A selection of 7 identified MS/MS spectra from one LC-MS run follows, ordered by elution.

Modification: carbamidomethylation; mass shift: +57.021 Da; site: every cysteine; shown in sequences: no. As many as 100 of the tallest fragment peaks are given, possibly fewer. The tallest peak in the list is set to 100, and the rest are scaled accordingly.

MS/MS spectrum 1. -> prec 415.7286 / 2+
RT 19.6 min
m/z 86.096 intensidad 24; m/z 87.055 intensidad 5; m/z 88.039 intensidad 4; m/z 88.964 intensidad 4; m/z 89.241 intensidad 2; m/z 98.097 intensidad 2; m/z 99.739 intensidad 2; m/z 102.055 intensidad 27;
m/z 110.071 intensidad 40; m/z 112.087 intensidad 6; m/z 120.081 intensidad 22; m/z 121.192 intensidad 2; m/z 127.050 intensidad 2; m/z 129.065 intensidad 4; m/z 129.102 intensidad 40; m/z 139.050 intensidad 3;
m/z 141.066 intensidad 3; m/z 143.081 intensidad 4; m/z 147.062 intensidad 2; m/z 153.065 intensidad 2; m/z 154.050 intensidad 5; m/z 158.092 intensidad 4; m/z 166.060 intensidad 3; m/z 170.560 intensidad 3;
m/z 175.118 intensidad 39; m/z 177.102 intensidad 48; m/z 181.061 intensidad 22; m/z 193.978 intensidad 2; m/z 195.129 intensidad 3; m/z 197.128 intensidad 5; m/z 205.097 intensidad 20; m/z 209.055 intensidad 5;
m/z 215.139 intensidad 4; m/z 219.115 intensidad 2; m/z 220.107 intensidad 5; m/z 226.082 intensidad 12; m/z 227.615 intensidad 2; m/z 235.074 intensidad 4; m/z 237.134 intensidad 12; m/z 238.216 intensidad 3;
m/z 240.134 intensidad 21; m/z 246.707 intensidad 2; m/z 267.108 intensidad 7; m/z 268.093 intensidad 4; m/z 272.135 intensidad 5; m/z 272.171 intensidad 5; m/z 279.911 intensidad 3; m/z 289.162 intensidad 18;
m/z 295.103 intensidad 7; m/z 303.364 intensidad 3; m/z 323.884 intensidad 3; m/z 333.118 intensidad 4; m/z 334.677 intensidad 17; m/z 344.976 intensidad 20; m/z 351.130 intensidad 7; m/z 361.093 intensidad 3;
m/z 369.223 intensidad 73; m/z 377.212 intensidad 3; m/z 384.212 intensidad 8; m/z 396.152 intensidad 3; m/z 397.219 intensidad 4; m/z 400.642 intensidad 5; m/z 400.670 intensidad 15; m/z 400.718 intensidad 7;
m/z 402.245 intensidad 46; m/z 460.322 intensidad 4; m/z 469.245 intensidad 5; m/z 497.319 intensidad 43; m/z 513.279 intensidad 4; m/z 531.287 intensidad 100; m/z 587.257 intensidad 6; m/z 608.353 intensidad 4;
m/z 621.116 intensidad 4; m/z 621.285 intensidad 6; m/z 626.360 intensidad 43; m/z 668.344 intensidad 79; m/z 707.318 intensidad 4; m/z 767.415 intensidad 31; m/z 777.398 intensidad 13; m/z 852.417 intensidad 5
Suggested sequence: GFEKPPR
Conf.: 99%
Theoretical neutral mass: 829.4446 Da
Mass error: -2.4 ppm
Explained intensity: 32%
Bond coverage: 5 of 6
Protein's organism: Schistosoma mansoni
Precursor neutral mass: 829.443 Da
Fragment annotation: 102.055 is imm E; 112.087 is imm R-17; 120.081 is imm F; 158.092 is y1-17; 175.118 is y1; 177.102 is a2; 205.097 is b2; 272.171 is y2; 369.223 is y3; 497.319 is y4; 608.353 is y5-18; 626.360 is y5
Likely also present: ENSM[+15.9949]VHELNR (3+, m/z 415.53): 289.162 is y2; 402.245 is y3; 531.287 is y4; 668.344 is y5; 767.415 is y6

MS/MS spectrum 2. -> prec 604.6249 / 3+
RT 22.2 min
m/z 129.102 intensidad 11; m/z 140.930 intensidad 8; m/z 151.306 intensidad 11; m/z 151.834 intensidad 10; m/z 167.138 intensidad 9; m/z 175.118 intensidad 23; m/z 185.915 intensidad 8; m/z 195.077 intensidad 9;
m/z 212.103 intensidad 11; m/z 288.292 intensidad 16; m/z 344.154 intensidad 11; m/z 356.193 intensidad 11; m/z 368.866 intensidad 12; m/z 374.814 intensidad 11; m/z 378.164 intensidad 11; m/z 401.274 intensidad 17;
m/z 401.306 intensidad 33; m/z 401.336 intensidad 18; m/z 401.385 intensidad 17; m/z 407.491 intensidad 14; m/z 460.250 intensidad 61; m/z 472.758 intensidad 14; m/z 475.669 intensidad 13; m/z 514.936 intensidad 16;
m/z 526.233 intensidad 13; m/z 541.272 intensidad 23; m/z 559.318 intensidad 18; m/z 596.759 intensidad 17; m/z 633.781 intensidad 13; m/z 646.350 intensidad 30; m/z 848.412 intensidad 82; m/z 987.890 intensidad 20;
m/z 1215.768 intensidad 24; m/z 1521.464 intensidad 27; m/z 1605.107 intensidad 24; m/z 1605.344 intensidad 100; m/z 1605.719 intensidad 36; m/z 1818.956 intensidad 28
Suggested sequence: QTNQLNHQSDSVSPTR
Conf.: 90%
Theoretical neutral mass: 1810.8558 Da
Mass error: -1.6 ppm
Explained intensity: 30%
Bond coverage: 6 of 15
Protein's organism: Schistosoma mansoni
Precursor neutral mass: 1810.853 Da
Fragment annotation: 175.118 is y1; 212.103 is b2-18; 344.154 is b3; 356.193 is y3-17; 460.250 is y4; 559.318 is y5; 646.350 is y6; 848.412 is y8

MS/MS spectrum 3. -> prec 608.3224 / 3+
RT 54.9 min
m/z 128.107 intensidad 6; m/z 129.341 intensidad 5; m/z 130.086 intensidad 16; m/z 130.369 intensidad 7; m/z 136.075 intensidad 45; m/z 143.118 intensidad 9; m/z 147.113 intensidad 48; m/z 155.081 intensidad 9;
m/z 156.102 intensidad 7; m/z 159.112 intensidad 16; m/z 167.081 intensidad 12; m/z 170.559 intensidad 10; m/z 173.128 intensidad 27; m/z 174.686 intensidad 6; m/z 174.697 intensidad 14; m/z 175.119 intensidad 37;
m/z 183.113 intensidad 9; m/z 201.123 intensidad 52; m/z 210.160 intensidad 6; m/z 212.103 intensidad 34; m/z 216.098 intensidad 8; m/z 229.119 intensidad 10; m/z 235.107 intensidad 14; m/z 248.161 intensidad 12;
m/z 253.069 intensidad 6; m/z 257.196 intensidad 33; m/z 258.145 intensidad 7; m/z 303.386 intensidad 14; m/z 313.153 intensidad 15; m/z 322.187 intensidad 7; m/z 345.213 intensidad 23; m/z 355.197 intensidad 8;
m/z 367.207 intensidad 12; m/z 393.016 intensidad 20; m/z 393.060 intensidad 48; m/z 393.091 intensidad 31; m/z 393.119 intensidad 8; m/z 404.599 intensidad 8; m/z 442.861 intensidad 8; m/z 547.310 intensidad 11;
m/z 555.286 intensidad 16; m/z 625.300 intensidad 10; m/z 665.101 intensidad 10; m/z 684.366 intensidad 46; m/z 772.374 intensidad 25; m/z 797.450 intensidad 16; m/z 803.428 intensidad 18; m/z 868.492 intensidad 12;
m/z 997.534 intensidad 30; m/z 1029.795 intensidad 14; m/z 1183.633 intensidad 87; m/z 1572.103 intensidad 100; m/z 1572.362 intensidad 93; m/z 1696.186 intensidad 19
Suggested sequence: IDPNTVSVEAIHGLTEK
Conf.: 99%
Theoretical neutral mass: 1821.9472 Da
Mass error: -1.0 ppm
Explained intensity: 30%
Bond coverage: 8 of 16
Precursor neutral mass: 1821.945 Da
Fragment annotation: 130.086 is y1-17; 147.113 is y1; 201.123 is a2; 229.119 is b2; 258.145 is y2-18; 313.153 is internal PNT; 322.187 is internal AIH; 547.310 is y5; 684.366 is y6; 797.450 is y7; 868.492 is y8; 997.534 is y9; 1183.633 is y11

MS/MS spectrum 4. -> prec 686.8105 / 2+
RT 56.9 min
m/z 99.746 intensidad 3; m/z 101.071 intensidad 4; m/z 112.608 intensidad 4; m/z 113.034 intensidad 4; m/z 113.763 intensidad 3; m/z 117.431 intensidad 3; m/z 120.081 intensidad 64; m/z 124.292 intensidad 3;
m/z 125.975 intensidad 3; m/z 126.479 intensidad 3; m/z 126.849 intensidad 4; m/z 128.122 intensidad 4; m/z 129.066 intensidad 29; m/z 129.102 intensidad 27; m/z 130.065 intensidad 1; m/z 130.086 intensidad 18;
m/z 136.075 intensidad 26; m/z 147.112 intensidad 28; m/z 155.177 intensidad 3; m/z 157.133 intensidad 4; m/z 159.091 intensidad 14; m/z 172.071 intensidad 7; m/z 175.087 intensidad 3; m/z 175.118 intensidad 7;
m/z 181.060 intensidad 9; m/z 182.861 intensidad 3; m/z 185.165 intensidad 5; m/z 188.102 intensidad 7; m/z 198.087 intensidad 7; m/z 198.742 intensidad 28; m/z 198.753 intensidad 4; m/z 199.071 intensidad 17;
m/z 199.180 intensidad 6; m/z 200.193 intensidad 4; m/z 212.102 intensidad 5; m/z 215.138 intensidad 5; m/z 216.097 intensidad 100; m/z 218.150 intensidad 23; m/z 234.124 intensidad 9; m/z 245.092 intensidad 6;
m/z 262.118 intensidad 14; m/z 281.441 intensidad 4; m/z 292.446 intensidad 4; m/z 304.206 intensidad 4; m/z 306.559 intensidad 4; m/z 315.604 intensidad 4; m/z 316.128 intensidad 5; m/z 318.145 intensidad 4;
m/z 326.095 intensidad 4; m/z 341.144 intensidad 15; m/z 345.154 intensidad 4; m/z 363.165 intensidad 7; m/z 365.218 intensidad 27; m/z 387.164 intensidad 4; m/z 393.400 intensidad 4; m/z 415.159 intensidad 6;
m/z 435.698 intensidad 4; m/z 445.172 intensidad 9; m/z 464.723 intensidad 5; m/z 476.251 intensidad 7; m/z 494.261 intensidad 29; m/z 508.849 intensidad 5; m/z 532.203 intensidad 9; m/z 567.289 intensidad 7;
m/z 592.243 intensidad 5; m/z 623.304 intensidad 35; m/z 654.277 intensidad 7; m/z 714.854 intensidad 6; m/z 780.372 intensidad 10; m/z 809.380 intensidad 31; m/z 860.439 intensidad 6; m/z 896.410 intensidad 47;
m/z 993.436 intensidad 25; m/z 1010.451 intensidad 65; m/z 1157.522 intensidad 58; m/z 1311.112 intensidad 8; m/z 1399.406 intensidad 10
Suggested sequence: TNFNSWEEFAK
Conf.: 99%
Theoretical neutral mass: 1371.6095 Da
Mass error: -2.2 ppm
Explained intensity: 68%
Bond coverage: 9 of 10
Protein's organism: Schistosoma mansoni
Precursor neutral mass: 1371.606 Da
Fragment annotation: 120.081 is imm F; 129.102 is y1-18; 130.086 is y1-17; 147.112 is y1; 159.091 is imm W; 188.102 is a2; 198.087 is b2-18; 199.071 is b2-17; 216.097 is b2; 218.150 is y2; 234.124 is internal NF-28; 262.118 is internal NF; 316.128 is internal WE; 345.154 is b3-18; 363.165 is b3; 365.218 is y3; 445.172 is internal WEE; 476.251 is y4-18; 494.261 is y4; 532.203 is internal SWEE; 623.304 is y5; 809.380 is y6; 896.410 is y7; 993.436 is y8-17; 1010.451 is y8; 1157.522 is y9

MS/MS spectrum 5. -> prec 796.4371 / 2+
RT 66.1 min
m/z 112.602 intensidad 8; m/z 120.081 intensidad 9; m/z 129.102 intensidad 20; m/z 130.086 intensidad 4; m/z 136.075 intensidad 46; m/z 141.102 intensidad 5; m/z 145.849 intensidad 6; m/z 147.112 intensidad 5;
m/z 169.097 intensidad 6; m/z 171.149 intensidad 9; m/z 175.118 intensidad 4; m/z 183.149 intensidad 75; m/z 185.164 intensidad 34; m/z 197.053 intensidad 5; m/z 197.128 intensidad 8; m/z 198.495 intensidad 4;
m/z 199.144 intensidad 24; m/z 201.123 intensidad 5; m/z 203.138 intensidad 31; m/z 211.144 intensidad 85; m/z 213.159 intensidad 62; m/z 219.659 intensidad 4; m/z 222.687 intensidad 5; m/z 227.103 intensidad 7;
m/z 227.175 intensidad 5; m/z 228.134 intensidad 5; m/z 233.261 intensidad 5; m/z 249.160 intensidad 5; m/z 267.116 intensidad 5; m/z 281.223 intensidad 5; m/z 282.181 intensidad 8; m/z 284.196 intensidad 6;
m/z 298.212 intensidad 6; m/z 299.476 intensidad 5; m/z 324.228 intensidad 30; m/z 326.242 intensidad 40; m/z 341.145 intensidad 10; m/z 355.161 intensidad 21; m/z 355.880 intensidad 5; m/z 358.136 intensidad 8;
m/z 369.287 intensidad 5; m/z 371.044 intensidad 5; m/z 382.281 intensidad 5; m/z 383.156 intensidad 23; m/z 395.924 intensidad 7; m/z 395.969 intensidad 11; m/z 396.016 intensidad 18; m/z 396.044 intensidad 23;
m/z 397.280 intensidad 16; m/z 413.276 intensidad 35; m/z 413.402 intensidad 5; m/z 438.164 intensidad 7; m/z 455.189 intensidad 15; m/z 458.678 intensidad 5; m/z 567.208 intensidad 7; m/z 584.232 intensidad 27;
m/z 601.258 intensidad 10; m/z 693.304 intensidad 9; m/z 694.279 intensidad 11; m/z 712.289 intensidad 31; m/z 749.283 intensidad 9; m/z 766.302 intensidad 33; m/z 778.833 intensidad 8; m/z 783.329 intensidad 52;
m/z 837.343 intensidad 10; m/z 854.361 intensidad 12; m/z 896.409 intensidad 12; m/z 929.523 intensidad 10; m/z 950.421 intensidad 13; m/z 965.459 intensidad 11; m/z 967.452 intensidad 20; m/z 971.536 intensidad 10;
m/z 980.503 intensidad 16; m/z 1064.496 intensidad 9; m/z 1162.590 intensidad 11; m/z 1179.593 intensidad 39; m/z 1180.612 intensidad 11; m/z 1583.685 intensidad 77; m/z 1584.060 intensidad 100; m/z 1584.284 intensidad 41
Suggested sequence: IVIAPENNEQAPLLA
Conf.: 90%
Theoretical neutral mass: 1590.8617 Da
Mass error: -1.3 ppm
Explained intensity: 30%
Bond coverage: 6 of 14
Protein's organism: Schistosoma mansoni
Precursor neutral mass: 1590.860 Da
Fragment annotation: 185.164 is a2; 203.138 is y2; 213.159 is b2; 282.181 is internal IAP; 284.196 is internal VIA; 298.212 is y3-18; 324.228 is internal PLL; 326.242 is b3; 341.145 is internal PEN; 358.136 is internal ENN; 369.287 is a4; 397.280 is b4; 413.276 is y4; 455.189 is internal PENN; 584.232 is internal PENNE; 712.289 is internal PENNEQ; 980.503 is b9; 1179.593 is b11

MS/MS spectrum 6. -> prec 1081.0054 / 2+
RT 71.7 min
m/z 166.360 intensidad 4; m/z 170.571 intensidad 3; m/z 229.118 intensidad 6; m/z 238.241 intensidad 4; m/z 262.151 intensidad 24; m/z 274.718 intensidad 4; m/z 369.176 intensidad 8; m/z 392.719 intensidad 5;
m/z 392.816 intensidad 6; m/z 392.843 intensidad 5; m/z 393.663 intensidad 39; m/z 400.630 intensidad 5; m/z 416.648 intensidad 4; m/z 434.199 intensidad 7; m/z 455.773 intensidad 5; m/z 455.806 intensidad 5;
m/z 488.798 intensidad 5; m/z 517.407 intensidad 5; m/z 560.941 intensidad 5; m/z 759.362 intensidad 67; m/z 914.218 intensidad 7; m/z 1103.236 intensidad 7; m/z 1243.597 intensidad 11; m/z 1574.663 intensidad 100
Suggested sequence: DLASVSESEWNALPEVGDSR
Conf.: 90%
Theoretical neutral mass: 2159.9971 Da
Mass error: -0.4 ppm
Explained intensity: 36%
Bond coverage: 5 of 19
Precursor neutral mass: 2159.996 Da
Fragment annotation: 229.118 is b2; 262.151 is y2; 369.176 is b4-18; 434.199 is y4; 759.362 is y7; 1243.597 is y11

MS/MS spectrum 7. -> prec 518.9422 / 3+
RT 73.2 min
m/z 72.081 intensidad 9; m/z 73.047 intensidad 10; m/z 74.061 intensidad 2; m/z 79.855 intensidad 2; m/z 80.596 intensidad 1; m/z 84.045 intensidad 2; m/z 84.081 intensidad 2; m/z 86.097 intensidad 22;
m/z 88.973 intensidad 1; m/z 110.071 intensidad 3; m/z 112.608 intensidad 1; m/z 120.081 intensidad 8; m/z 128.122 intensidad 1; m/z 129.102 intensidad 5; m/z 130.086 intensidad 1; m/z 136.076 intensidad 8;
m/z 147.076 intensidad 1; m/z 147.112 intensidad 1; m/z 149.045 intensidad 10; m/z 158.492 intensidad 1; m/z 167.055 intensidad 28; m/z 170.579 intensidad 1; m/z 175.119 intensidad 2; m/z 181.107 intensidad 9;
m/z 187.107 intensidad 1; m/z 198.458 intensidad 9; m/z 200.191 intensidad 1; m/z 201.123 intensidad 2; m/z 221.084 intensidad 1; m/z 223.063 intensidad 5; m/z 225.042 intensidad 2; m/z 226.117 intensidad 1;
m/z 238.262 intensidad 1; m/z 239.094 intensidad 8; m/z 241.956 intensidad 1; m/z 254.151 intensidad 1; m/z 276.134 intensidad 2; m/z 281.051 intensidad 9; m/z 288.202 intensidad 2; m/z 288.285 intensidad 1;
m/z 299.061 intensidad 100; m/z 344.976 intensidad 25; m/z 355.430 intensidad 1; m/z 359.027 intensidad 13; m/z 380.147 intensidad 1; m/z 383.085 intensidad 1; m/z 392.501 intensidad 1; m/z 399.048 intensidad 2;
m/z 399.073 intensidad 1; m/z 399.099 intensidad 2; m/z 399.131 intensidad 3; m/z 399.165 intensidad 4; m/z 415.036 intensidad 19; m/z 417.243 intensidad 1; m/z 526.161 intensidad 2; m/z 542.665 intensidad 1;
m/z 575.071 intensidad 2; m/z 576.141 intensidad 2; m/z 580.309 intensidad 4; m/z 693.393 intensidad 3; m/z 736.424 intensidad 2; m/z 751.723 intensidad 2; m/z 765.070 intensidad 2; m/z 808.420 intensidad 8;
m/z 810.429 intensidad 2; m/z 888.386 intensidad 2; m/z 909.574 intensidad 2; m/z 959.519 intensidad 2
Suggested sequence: ASLFQTVDLYELR
Conf.: 99%
Theoretical neutral mass: 1553.8090 Da
Mass error: -2.7 ppm
Explained intensity: 18%
Bond coverage: 6 of 12
Precursor neutral mass: 1553.805 Da
Fragment annotation: 72.081 is imm V; 74.061 is imm T; 84.045 is imm E-18; 86.097 is imm L/I; 120.081 is imm F; 136.076 is imm Y; 175.119 is y1; 254.151 is b3-18; 288.202 is y2; 417.243 is y3; 580.309 is y4; 693.393 is y5; 808.420 is y6

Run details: The sample is from Schistosoma mansoni. Reanalysis of shotgun proteomics data from dissected esophageal fragments of adult Schistosoma mansoni worms, aimed at characterising esophageal gland proteins (such as MEG proteins) as potential vaccine antigens. The original design compared esophageal fragments with the posterior male body as a reference proteome. Conditions of this sample: material: esophageal fragment of adult worm; time: adult, 45 days after mouse infection. Proteolytic enzyme: trypsin. The instrument in this experiment was Q Exactive HF.